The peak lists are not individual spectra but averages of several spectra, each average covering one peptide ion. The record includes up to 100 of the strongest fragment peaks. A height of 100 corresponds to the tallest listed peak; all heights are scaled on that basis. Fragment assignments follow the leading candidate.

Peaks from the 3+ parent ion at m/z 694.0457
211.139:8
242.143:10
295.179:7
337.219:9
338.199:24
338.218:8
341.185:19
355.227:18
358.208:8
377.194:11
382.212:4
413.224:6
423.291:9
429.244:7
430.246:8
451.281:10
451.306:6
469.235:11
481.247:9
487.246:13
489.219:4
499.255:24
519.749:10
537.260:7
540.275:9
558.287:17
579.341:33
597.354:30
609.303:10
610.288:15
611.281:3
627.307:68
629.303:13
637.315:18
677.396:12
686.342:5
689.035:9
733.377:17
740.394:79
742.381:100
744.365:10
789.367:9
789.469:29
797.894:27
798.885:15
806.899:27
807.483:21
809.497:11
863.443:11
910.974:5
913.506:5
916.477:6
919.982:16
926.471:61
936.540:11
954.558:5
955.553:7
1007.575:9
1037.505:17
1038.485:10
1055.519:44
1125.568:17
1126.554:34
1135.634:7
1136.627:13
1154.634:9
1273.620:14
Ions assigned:
m/z 341.185: y3
m/z 499.255: y5
m/z 627.307: y6
m/z 740.394: y7
m/z 926.471: y8
m/z 1055.519: y9
m/z 1126.554: y10
m/z 1273.620: y11
m/z 637.315: y11²⁺
m/z 742.381: y13²⁺
m/z 806.899: y14²⁺
m/z 863.443: y15²⁺
m/z 919.982: y16²⁺
m/z 242.143: b2
m/z 355.227: b3
m/z 597.354: b5
m/z 807.483: b7
m/z 954.558: b8
m/z 1154.634: b10
m/z 481.247: y5-H2O
m/z 609.303: y6-H2O
m/z 610.288: y6-NH3
m/z 1037.505: y9-H2O
m/z 1038.485: y9-NH3
m/z 519.749: y9-NH3²⁺
m/z 733.377: y13-H2O²⁺
m/z 797.894: y14-H2O²⁺
m/z 910.974: y16-H2O²⁺
m/z 337.219: b3-H2O
m/z 338.199: b3-NH3
m/z 451.281: b4-NH3
m/z 579.341: b5-H2O
m/z 789.469: b7-H2O
m/z 936.540: b8-H2O
m/z 1007.575: b9-H2O
m/z 1136.627: b10-H2O
m/z 211.139: internal-PI
m/z 358.208: internal-PIF
m/z 429.244: internal-PIFA
m/z 487.246: internal-EPIF
m/z 558.287: internal-PIFAQ[Deamidated]
m/z 744.365: internal-PIFAQ[Deamidated]W
m/z 611.281: y6-NH3+i
Sequence: QILIEPIFAQ[Deamidated]WIQSAHGK (0.99)
Elemental formula: C98H150N24O26
Explained intensity: 82%
Protein: Photosystem I P700 chlorophyll a apoprotein A2 (psaB, P04967)
Residues the ladder does not order: Q1-I2, P6-I7, S14-A15, H16-K18

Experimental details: Sample from Zea mays. Fragmented using CID.